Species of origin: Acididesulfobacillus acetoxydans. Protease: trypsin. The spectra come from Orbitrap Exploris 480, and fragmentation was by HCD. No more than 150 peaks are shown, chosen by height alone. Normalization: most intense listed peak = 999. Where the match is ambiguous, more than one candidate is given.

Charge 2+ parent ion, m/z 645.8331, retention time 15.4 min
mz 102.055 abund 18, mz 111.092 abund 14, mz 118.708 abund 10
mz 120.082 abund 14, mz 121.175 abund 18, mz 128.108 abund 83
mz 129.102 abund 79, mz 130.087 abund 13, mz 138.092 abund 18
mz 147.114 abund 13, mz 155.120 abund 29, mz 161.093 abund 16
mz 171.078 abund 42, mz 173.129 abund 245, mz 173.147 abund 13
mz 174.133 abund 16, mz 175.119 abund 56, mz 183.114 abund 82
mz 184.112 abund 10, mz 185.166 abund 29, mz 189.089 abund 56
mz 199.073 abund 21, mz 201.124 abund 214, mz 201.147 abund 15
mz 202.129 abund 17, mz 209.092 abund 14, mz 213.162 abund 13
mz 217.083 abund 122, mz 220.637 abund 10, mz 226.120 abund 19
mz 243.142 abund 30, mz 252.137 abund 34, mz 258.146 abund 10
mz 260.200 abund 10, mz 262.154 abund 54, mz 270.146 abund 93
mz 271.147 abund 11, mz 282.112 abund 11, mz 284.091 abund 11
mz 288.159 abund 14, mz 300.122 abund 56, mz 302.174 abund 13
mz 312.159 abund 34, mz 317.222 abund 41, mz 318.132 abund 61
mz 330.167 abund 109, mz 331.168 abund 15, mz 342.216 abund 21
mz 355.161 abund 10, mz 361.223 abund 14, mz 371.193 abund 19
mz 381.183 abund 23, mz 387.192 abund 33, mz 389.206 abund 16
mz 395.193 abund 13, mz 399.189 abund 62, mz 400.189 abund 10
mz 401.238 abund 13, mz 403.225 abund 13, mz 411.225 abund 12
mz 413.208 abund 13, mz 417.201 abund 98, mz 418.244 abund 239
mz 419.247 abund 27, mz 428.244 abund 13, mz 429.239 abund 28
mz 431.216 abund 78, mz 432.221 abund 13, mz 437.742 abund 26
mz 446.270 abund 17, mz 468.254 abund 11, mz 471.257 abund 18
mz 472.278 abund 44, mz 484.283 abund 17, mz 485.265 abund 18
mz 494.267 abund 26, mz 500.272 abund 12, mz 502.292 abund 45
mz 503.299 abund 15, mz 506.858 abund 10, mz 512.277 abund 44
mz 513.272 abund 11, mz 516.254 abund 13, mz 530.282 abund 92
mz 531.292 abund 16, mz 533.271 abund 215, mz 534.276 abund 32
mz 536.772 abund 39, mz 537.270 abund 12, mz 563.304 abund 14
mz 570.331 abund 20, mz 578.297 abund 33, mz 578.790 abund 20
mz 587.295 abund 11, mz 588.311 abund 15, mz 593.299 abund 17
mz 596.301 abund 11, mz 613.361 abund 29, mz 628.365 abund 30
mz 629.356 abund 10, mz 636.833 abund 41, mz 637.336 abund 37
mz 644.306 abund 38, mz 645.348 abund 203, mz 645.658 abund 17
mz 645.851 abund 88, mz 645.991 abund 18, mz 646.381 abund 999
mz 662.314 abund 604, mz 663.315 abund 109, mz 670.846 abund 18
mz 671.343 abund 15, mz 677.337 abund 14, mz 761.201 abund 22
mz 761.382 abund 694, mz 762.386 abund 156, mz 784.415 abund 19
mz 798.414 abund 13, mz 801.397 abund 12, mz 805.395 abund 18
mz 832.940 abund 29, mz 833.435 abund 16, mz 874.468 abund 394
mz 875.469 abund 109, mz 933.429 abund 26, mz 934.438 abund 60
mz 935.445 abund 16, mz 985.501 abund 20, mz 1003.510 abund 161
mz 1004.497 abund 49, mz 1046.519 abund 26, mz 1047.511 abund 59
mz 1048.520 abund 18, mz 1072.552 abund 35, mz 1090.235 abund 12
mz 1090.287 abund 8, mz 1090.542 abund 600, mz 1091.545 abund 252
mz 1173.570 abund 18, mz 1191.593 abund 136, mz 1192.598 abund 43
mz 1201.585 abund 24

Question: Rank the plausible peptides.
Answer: VTSELVEDGVSR
Match confidence: 99%

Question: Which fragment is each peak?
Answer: 102.055 = imm. E; 161.093 = int(TS-CO); 171.078 = int(TS-H2O); 173.129 = a2; 174.133 = a2 iso1; 175.119 = y1; 183.114 = b2-H2O; 185.166 = int(LV-CO); 189.089 = int(TS); 199.073 = int(SE-H2O); 201.124 = b2; 202.129 = b2 iso1; 213.162 = int(LV); 217.083 = int(SE); 262.154 = y2; 270.146 = b3-H2O; 271.147 = b3-H2O iso1; 288.159 = b3; 300.122 = int(TSE-H2O); 312.159 = int(SEL-H2O); 318.132 = int(TSE); 330.167 = int(SEL); 331.168 = int(SEL) iso1; 361.223 = y3; 389.206 = a4; 399.189 = b4-H2O; 400.189 = b4-H2O iso1; 417.201 = b4; 418.244 = y4; 419.247 = y4 iso1; 429.239 = int(SELV); 431.216 = int(TSEL); 432.221 = int(TSEL) iso1; 437.742 = y8²⁺; 502.292 = a5; 503.299 = a5 iso1; 512.277 = b5-H2O; 530.282 = b5; 533.271 = y5; 534.276 = y5 iso1; 536.772 = y10-H2O²⁺; 537.270 = y10-H2O²⁺ iso1; 587.295 = y11-H2O²⁺; 596.301 = y11²⁺; 629.356 = b6; 636.833 = p-H2O²⁺; 637.336 = p-H2O²⁺ iso1; 662.314 = y6; 663.315 = y6 iso1; 761.382 = y7; 762.386 = y7 iso1; 874.468 = y8; 875.469 = y8 iso1; 985.501 = y9-H2O; 1003.510 = y9; 1090.542 = y10; 1091.545 = y10 iso1; 1173.570 = y11-H2O; 1191.593 = y11; 1192.598 = y11 iso1

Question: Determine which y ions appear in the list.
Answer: y1, y2, y3, y4, y5, y6, y7, y8, y9, y10 and y11.